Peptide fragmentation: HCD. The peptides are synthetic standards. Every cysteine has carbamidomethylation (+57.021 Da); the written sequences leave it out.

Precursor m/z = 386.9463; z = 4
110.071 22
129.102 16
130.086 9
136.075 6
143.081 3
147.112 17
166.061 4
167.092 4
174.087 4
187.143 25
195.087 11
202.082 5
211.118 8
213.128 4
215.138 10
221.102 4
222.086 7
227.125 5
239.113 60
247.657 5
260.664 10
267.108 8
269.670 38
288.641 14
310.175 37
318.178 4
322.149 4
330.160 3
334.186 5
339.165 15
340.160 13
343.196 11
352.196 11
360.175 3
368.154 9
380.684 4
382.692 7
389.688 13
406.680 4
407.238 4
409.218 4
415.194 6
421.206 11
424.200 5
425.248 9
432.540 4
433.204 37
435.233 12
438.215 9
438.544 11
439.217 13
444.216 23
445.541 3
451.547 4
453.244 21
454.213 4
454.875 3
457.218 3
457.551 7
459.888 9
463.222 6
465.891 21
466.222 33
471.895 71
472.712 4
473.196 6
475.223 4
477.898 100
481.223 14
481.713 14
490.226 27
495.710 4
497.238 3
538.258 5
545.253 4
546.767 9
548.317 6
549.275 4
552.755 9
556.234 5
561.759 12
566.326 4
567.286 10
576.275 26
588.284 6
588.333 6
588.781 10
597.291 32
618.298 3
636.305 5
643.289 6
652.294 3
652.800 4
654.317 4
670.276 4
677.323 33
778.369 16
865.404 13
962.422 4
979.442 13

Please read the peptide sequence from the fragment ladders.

Precursor m/z = 386.9463, charge = 4+, neutral mass = 1543.756 Da.

y ions in order from the C-terminus, measured from water plus a proton (19.018):
y1 147.112: +128.094 = K
y2 310.175: +163.063 = Y
y3 439.217: +129.042 = E
y4 576.275: +137.058 = H
y5 677.323: +101.048 = T
y6 778.369: +101.046 = T
y7 865.404: +87.035 = S
y8 979.442: +114.038 = N
MH+ minus the last y ion: 565.32 = an open gap

In the b series, reading runs from the N-terminus and begins at a proton (1.007):
b2 215.138: +214.131 = a gap consistent with L/I + T
b3 352.196: +137.058 = H
b4 453.244: +101.048 = T
b5 566.326: +113.082 = L/I

Reading, N- to C-terminus: [214.131]HTLNSTTHEYK (unresolved stretches are given as masses). L = Leu or Ile.

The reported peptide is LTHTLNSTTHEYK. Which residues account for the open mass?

The gap of 214.131 is LT, calculated 214.132.
Peptide mass: 1543.763 Da (calculated).

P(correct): 99%
Peaks accounted for:
477.90	y12+++
239.11	internal TH
433.20	y7++
310.18	y2+
677.32	y5+
597.29	y10++
490.23	y8++
576.28	y4+
187.14	a2+
444.22	y11+++
110.07	H immonium
453.24	b4+
147.11	y1+
778.37	y6+
129.10	y1-H2O+
339.17	y5++
481.71	y8-NH3++
481.22	y8-H2O++
288.64	y4++
979.44	y8+
389.69	y6++
439.22	y3+
340.16	internal THT
865.40	y7+
435.23	b4-H2O+
352.20	b3+
421.21	y3-H2O+
588.78	y10-NH3++
215.14	b2+
425.25	a4+
130.09	y1-NH3+
546.77	y9++
368.15	internal THE
267.11	internal HE
211.12	internal TH-CO
382.69	precursor-NH3++++
588.28	y10-H2O++
548.32	b5-H2O+
136.08	Y immonium
334.19	b3-H2O+
424.20	y7-H2O++
227.13	b4++
202.08	internal NS
538.26	y9-NH3++
221.10	internal TH-H2O
322.15	internal THT-H2O
174.09	internal NS-CO
566.33	b5+
380.68	y6-H2O++
962.42	y8-NH3+
618.30	b11++
330.16	y5-H2O++